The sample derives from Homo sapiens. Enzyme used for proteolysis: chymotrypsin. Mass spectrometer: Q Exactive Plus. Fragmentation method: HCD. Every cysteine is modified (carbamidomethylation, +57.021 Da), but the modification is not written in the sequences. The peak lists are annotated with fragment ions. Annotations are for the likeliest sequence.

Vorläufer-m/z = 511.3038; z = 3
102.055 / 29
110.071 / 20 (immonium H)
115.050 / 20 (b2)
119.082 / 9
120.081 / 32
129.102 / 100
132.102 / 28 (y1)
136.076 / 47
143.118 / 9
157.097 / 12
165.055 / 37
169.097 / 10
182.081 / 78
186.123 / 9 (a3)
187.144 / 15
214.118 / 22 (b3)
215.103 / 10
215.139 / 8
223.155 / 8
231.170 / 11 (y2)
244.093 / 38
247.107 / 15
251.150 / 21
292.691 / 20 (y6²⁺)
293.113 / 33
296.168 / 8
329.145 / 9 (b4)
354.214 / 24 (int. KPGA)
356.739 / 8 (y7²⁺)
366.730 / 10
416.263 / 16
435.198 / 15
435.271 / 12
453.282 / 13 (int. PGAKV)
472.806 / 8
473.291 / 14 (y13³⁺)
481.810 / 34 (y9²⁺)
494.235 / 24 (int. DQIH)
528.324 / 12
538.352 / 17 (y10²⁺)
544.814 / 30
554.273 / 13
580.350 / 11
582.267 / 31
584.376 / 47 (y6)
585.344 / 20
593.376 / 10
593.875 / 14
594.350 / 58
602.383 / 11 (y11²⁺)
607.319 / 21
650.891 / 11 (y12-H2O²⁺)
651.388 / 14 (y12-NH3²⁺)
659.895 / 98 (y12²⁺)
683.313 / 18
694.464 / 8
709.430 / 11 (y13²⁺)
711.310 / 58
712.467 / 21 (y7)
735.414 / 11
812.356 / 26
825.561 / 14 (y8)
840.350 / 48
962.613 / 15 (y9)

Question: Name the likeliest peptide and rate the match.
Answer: GGVDQIHIKPGAKVL - secure, 99%